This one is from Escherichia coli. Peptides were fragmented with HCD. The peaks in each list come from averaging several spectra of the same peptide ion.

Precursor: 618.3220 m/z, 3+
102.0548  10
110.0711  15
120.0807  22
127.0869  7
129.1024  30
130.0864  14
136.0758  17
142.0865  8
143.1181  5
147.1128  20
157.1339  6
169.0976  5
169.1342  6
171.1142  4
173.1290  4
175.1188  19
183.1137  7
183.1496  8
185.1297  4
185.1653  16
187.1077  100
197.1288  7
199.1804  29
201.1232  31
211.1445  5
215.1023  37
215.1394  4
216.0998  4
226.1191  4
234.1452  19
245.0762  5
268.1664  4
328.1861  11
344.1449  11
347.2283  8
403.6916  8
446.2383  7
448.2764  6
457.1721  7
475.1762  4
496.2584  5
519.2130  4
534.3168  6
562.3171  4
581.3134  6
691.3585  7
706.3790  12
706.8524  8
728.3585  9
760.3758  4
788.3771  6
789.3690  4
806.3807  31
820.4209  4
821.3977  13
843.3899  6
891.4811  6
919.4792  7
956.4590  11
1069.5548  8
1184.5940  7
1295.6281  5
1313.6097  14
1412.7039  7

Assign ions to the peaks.
| m/z | ion |
|---|---|
| 147.1128 | y1 +K |
| 234.1452 | y2 +S |
| 347.2283 | y3 +L |
| 448.2764 | y4 +T |
| 562.3171 | y5 +N |
| 706.3790 | y7 +SG |
| 821.3977 | y8 +D |
| 1313.6097 | y12 |
| 1412.7039 | y13 +V |
| 706.8524 | y13^2+ |
| 215.1023 | b2 +DV |
| 328.1861 | b3 +L |
| 691.3585 | b6 +IVE[Cation:Na] |
| 806.3807 | b7 +D |
| 919.4792 | b8 +I |
| 129.1024 | y1-H2O |
| 130.0864 | y1-NH3 |
| 1295.6281 | y12-H2O |
| 788.3771 | b7-H2O |
| 187.1077 | a2 |
| 891.4811 | a8 |
| 173.1290 | int(LS-CO) |
| 183.1137 | int(LS-H2O) |
| 197.1288 | int(TL-H2O) |
| 201.1232 | int(LS) |
| 215.1394 | int(TL) |
| 216.0998 | int(NT) |
| 789.3690 | b7-H2O M+1 |

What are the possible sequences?
  DVLIVEDIIDSGNTLSK with a sodium ion in place of a proton (+21.982 Da) (unlocalised), secure